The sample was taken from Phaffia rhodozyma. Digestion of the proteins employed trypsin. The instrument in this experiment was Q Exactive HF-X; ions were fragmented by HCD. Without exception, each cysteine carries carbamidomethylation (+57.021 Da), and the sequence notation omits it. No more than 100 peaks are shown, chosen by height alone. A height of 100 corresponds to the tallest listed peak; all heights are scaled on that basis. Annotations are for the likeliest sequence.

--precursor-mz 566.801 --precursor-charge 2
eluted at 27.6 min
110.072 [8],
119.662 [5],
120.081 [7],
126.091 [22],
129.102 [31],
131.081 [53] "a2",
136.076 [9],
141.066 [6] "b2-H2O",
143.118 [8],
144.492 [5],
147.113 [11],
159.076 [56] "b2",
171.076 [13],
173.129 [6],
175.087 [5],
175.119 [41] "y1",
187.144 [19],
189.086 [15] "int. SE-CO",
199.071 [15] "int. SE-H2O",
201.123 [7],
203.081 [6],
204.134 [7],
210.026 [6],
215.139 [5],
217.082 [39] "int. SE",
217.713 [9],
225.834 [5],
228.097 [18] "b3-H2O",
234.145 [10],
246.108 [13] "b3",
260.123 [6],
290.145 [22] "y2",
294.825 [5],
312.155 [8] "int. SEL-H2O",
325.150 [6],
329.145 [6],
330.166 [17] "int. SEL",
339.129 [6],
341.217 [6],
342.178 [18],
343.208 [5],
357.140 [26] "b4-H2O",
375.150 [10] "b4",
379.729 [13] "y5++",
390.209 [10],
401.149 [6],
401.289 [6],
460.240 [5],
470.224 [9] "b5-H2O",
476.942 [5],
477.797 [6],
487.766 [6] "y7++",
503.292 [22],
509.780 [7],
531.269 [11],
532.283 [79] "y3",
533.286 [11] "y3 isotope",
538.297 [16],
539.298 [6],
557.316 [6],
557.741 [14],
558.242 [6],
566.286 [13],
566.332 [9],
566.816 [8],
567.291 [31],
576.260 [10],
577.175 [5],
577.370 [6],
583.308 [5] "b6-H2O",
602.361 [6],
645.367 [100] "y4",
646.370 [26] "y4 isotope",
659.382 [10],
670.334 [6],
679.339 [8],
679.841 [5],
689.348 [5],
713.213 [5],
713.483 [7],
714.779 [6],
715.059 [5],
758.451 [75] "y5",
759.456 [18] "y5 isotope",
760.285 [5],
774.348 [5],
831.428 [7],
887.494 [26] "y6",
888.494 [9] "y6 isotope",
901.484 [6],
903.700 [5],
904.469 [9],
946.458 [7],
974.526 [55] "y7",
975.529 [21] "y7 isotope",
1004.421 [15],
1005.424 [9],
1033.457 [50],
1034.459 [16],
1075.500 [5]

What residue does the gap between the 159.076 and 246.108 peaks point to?
The observed gap, 87.032, agrees with the residue mass of serine (S), 87.032.

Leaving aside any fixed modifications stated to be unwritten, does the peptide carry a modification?
Yes (a diglycine remnant of ubiquitin on K7).

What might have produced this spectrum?
1. SASELLK(+114.04)DR	firm, 99%

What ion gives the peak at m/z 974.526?
The peak at m/z 974.526 is assigned to y7, which represents the last 7 residues (SELLKDR), charge 1+.